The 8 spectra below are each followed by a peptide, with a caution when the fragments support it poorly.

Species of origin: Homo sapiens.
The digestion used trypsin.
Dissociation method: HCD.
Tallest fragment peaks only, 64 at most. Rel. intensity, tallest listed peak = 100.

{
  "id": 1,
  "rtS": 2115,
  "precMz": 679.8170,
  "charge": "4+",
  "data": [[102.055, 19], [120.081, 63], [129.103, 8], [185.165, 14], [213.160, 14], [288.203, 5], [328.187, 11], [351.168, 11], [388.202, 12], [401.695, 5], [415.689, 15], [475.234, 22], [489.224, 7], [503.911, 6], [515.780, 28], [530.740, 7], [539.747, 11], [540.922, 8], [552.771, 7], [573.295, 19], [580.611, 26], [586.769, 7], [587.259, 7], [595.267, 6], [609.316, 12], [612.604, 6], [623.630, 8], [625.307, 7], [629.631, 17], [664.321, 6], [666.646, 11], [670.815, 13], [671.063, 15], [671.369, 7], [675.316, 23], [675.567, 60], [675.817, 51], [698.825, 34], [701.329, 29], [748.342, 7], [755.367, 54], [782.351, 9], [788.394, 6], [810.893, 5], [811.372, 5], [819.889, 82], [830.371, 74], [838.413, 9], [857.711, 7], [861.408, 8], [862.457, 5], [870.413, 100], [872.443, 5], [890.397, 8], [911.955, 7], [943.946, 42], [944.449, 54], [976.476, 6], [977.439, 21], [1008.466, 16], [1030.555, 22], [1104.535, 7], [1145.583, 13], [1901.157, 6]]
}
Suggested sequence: KC[Carbamidomethyl]VSPEEFTEIM[Oxidation]NQREQFYHK, probability 90%
Formula: C118H178N32O38S2 | Calculated monoisotopic mass: 2715.2421 Da | Bond coverage: 9 of 20
Peak identities: y(9)++ (625.307); y(10)++ (698.825); y(11)++ (755.367); y(11)+++ (503.911); y(12)++ (819.889); y(13)++ (870.413); y(13)+++ (580.611); y(14)++ (943.946); y(14)+++ (629.631); y(15)++ (1008.466); b(3) (388.202); b(4) (475.234); b(6) (701.329); b(6)++ (351.168); b(7) (830.371); b(7)++ (415.689); b(8) (977.439); b(8)++ (489.224); b(9)++ (539.747); y(1)-H2O (129.103); y(12)-NH3++ (811.372); y(13)-CH4SO++ (838.413); y(13)-H2O++ (861.408); b(9)-H2O++ (530.740); b(10)-H2O++ (595.267); b(13)-H2O++ (782.351); precursor-H2O++++ (675.316); precursor-NH3++++ (675.567); E immonium (102.055); F immonium (120.081); precursor-NH3++++ iso1 (675.817); y(14)++ iso1 (944.449)

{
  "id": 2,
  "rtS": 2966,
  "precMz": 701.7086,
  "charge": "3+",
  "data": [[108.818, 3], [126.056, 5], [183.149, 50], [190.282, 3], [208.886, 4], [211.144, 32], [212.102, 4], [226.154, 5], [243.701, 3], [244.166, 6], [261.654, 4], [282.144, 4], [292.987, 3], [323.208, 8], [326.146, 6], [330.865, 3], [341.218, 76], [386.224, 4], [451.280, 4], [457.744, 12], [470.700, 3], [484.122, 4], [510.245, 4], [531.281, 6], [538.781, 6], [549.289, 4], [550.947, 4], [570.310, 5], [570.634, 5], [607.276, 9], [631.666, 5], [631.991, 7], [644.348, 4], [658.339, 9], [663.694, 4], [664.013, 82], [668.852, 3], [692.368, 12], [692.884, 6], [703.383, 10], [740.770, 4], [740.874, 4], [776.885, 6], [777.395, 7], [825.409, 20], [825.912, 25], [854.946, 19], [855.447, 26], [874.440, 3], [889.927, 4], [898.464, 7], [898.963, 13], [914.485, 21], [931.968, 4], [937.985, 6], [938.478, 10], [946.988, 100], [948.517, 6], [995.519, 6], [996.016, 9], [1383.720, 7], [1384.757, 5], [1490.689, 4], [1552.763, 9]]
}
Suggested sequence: LPPSPNNPPKFPNPHQPPK, probability 99%
Formula: C98H147N27O25 | Calculated monoisotopic mass: 2102.1061 Da | Bond coverage: 10 of 18
Peak identities: y(2) (244.166); y(3) (341.218); y(6) (703.383); y(8)++ (457.744); y(9)++ (531.281); y(15)++ (854.946); y(16)++ (898.464); y(17)++ (946.988); y(17)+++ (631.666); y(18)++ (995.519); y(18)+++ (664.013); b(2) (211.144); b(9) (914.485); y(2)-H2O (226.154); y(3)-H2O (323.208); y(17)-H2O++ (937.985); y(17)-NH3++ (938.478); b(13)-NH3 (1383.720); b(14)-NH3++ (740.874); a(2) (183.149); internal PN (212.102); internal PPS (282.144); internal PNN (326.146); y(15)++ iso1 (855.447); y(16)++ iso1 (898.963); y(18)++ iso1 (996.016)

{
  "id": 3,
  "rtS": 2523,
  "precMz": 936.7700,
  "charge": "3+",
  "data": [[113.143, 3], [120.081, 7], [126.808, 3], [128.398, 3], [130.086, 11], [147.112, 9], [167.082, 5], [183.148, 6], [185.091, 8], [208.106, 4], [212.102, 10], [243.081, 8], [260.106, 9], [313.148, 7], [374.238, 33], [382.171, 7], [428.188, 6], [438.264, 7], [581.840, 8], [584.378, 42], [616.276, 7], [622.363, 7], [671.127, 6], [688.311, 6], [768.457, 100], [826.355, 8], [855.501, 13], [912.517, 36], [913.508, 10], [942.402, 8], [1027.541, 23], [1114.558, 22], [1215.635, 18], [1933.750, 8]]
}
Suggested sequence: MQNN[Deamidated]SSPSISPNTSFTSDGSPSPLGGIK, probability 40%; or MQN[Deamidated]NSSPSISPNTSFTSDGSPSPLGGIK, probability 35%; or MQNNSSPSISPN[Deamidated]TSFTSDGSPSPLGGIK, probability 10%; or MQNNSSPSISPNTSFTSDGSPSPLGGIK via the M+1 peak, probability 5%
Peak identities (first sequence): y(1) (147.112); y(4) (374.238); y(6) (584.378); y(8) (768.457); y(9) (855.501); y(10) (912.517); y(11) (1027.541); y(12) (1114.558); y(13) (1215.635); b(2) (260.106); y(1)-NH3 (130.086); b(2)-NH3 (243.081); b(9)-H2O (942.402); internal SP-H2O (167.082); internal SP (185.091); internal PN (212.102); internal PNT (313.148); F immonium (120.081)

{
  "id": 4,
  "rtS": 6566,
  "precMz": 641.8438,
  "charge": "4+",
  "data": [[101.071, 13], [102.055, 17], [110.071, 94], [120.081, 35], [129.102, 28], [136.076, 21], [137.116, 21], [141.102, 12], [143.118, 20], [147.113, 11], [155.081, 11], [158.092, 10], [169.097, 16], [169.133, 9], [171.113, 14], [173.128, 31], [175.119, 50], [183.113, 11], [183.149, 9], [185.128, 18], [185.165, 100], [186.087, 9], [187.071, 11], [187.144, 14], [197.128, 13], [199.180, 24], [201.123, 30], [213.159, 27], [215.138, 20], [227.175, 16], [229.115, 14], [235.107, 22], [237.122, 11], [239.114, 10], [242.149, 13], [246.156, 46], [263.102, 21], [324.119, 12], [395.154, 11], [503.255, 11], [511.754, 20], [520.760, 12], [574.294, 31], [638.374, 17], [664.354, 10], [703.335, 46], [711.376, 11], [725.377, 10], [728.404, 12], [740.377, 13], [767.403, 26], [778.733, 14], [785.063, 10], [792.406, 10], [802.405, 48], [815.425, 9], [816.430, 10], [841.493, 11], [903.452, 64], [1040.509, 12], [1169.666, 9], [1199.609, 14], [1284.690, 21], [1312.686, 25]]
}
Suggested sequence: VLDSEGQLRLVGSGLHTVEAAGEAR, probability 90%
Formula: C108H182N34O38 | Calculated monoisotopic mass: 2563.3354 Da | Bond coverage: 9 of 24
Peak identities: y(1) (175.119); y(2) (246.156); y(5) (503.255); y(6) (574.294); y(7) (703.335); y(8) (802.405); y(9) (903.452); y(10) (1040.509); y(10)++ (520.760); b(2) (213.159); b(19)+++ (664.354); y(1)-NH3 (158.092); y(10)-H2O++ (511.754); a(2) (185.165); internal GL-CO (143.118); internal GL (171.113); internal TV-CO (173.128); internal TV-H2O (183.113); internal GQ (186.087); internal EG (187.071); internal TV (201.123); internal HT (239.114); internal QL (242.149); Q immonium (101.071); E immonium (102.055); H immonium (110.071)

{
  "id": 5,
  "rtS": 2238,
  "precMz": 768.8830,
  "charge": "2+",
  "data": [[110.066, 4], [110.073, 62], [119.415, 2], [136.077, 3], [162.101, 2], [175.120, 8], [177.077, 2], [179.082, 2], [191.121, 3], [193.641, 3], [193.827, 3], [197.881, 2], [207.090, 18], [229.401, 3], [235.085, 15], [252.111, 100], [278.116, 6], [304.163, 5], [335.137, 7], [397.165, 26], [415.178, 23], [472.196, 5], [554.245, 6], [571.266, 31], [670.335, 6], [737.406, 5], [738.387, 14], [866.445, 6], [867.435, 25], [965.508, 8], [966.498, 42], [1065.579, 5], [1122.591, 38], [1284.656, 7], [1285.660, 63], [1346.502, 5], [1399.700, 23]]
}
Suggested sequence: HNYGVVESFTVQ[Deamidated]R, probability 99%
Formula: C68H101N19O22 | Calculated monoisotopic mass: 1535.7369 Da | Bond coverage: 9 of 12
Peak identities: y(1) (175.120); y(2) (304.163); y(6) (738.387); y(7) (867.435); y(8) (966.498); y(9) (1065.579); y(10) (1122.591); y(11) (1285.660); y(12) (1399.700); b(2) (252.111); b(3) (415.178); b(4) (472.196); b(5) (571.266); b(6) (670.335); b(2)-NH3 (235.085); b(3)-H2O (397.165); b(5)-NH3 (554.245); internal NY (278.116); internal NYG (335.137); H immonium (110.073); Y immonium (136.077)

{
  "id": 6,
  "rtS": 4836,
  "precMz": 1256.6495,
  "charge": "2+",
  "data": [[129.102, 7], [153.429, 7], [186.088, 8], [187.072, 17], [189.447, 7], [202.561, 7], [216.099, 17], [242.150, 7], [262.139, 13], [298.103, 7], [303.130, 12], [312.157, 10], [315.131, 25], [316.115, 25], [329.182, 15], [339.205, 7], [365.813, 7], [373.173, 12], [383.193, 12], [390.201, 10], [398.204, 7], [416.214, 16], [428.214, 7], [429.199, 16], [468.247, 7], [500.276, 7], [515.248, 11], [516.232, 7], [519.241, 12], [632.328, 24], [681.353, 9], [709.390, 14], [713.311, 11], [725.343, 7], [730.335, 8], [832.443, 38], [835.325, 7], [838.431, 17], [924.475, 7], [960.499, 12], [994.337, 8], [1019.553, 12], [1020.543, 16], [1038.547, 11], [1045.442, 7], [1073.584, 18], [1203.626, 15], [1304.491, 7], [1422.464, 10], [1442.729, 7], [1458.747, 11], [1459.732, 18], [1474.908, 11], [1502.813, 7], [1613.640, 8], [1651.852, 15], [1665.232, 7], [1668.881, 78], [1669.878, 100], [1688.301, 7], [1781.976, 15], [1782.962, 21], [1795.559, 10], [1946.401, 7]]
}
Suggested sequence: ANELSSQLPLGAQELQSILEQDK via the M+1 peak, probability 80%; or ANELSSQLPLGAQ[Deamidated]ELQSILEQDK, probability 5%; or another sequence or form, probability 15%
Peak identities (first sequence): y(2) (262.139); y(3) (390.201); y(4) (519.241); y(5) (632.328); y(7) (832.443); y(8) (960.499); y(9) (1073.584); y(13) (1458.747); y(15) (1668.881); y(16) (1781.976); b(2) (186.088); b(3) (315.131); b(4) (428.214); b(5) (515.248); b(7) (730.335); y(1)-H2O (129.102); y(3)-NH3 (373.173); y(15)-NH3 (1651.852); b(3)-NH3 (298.103); b(7)-NH3 (713.311); internal LGA (242.150); internal SSQ (303.130); internal SQL (329.182); internal QLP (339.205); internal LSSQ (416.214); y(15) iso1 (1669.878)

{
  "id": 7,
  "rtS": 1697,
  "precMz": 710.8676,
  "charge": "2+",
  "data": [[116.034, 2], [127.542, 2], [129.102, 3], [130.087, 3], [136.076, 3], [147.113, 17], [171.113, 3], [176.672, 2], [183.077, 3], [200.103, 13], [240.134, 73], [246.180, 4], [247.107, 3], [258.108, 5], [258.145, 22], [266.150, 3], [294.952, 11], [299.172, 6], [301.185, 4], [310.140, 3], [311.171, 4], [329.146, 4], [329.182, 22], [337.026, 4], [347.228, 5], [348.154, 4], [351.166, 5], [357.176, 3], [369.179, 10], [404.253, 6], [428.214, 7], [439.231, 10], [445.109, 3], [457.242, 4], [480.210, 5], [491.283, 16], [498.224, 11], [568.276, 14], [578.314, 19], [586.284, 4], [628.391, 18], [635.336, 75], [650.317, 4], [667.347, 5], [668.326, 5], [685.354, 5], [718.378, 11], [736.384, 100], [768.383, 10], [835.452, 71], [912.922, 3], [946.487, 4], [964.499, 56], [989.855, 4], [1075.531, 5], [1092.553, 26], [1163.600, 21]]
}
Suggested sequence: GTVAQQ[Deamidated]VTGSSGTVK, probability 99%
Formula: C58H101N17O24 | Calculated monoisotopic mass: 1419.7205 Da | Bond coverage: 12 of 14
Peak identities: y(1) (147.113); y(2) (246.180); y(3) (347.228); y(4) (404.253); y(5) (491.283); y(6) (578.314); y(7) (635.336); y(8) (736.384); y(9) (835.452); y(10) (964.499); y(11) (1092.553); y(12) (1163.600); b(3) (258.145); b(4) (329.182); b(5) (457.242); b(6) (586.284); b(7) (685.354); y(1)-H2O (129.102); y(1)-NH3 (130.087); y(8)-H2O (718.378); y(10)-H2O (946.487); y(11)-NH3 (1075.531); b(3)-H2O (240.134); b(4)-H2O (311.171); b(5)-H2O (439.231); b(6)-H2O (568.276); b(7)-H2O (667.347); b(7)-NH3 (668.326); b(8)-H2O (768.383); a(4) (301.185); internal VA (171.113); internal AQ (200.103); internal QQ[Deamidated] (258.108); internal VAQ (299.172); internal AQQ[Deamidated] (329.146); internal QQ[Deamidated]V (357.176); internal VAQQ[Deamidated] (428.214)

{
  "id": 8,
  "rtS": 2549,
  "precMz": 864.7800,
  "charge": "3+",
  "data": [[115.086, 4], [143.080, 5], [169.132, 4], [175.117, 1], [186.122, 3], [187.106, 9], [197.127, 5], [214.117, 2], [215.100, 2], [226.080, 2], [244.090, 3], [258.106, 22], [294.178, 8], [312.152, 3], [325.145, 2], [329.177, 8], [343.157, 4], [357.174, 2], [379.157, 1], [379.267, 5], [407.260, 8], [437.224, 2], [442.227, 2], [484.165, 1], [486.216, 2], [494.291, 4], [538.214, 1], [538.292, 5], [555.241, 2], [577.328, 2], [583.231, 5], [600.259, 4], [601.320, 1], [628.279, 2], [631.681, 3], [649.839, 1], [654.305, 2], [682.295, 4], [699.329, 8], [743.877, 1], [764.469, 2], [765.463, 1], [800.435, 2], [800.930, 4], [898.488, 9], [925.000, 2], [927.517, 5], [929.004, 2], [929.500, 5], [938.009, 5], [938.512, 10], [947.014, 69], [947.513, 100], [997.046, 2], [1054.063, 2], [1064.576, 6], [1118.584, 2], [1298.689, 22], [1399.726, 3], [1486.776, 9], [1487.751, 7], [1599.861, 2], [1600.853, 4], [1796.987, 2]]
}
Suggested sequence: AADVEN[Deamidated]VPPVISTPHHYLISIYR, probability 55%; or AADVENVPPVISTPHHYLISIYR via the M+1 peak, probability 40%
Either deamidation, or the instrument picked a heavier isotope.
Peak identities (first sequence): y(1) (175.117); y(4) (538.292); y(6) (764.469); y(7) (927.517); y(8) (1064.576); y(9)++ (601.320); y(10) (1298.689); y(10)++ (649.839); y(11) (1399.726); y(12) (1486.776); y(12)++ (743.877); y(13) (1599.861); y(13)++ (800.435); y(15)++ (898.488); y(16)++ (947.014); y(18)++ (1054.063); y(19)++ (1118.584); b(2) (143.080); b(3) (258.106); b(4) (357.174); b(5) (486.216); y(16)-H2O++ (938.009); y(16)-NH3++ (938.512); b(6)-H2O (583.231); b(7)-H2O (682.295); a(2) (115.086); a(4) (329.177); internal VP-CO (169.132); internal DV-CO (187.106); internal VP (197.127); internal DV (215.100); internal VPP (294.178); internal N[Deamidated]VP (312.152); internal PPVI (407.260); internal PPVIS (494.291); y(16)++ iso1 (947.513)